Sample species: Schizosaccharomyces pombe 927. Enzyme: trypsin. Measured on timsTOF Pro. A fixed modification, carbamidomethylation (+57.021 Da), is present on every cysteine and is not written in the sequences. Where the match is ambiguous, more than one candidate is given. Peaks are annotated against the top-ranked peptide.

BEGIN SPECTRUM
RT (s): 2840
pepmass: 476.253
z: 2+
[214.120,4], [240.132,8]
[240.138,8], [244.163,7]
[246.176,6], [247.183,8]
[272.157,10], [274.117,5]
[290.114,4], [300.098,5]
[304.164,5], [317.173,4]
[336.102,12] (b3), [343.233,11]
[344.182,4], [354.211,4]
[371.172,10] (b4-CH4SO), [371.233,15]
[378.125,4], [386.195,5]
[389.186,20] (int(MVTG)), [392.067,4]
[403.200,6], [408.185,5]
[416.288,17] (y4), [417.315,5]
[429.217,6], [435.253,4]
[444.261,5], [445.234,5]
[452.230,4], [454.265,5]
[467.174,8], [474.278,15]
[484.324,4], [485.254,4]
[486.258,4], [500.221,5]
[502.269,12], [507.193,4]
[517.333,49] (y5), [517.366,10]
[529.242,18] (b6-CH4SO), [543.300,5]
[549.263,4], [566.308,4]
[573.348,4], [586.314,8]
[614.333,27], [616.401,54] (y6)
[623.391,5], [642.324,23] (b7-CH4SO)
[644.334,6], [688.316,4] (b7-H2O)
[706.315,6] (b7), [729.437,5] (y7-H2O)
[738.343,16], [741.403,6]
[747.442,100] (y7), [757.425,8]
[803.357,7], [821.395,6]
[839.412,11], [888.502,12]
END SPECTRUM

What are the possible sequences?
GM[+15.9949]MVTGIVK
Chance of being right: 0.98
Lower-ranked matches: none found

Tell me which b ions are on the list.
b3 and b7.

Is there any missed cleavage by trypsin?
None were missed.